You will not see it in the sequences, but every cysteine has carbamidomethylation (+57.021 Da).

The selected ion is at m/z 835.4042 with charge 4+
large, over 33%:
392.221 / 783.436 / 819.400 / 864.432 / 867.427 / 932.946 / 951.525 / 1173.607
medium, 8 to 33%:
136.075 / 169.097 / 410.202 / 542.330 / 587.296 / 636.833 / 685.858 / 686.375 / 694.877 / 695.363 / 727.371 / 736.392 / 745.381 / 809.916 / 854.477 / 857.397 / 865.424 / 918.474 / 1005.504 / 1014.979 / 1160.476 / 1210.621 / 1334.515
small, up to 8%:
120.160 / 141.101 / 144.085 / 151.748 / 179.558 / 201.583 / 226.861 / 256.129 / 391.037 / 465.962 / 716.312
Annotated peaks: y5 = 542.330, y7 +GS = 686.375, y8 +P = 783.436, y8 2+ = 392.221, y9 +A = 854.477, y10 +P = 951.525, y13 +N(deam)GS = 1210.621, b7 = 727.371, b8 +H = 864.432, b13 2+ = 694.877, b14 2+ +T = 745.381, b15 2+ +E = 809.916, b16 2+ +D = 867.427, b17 2+ +M = 932.946, b13-H2O 2+ = 685.858, b14-H2O 2+ = 736.392, internal-PA-CO = 141.101, internal-PA = 169.097, internal-SPA = 256.129, internal-PAPGS = 410.202, imm Y = 136.075
First choice: SRPEAVSHPLNTVTEDMYTN(deam)GSPAPGSPAQVK - tentative

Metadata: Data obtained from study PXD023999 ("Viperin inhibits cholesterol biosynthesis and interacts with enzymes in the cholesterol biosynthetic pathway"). Material from Homo sapiens was analysed. The study asks how the antiviral protein viperin affects cholesterol biosynthesis and which proteins it binds. FLAG-tagged viperin or empty vector was expressed in HEK293T cells, and anti-FLAG immunoprecipitates were analysed by label-free proteomics in triplicate to define the viperin interactome. Conditions of this sample: strain: HEK293T; material: cells; genotype: 3x-FLAG empty vector; treatment: anti-FLAG pull-down; extract: anti-FLAG immunoprecipitation. Proteolysis: trypsin. Which instrument and fragmentation? Orbitrap Fusion and HCD.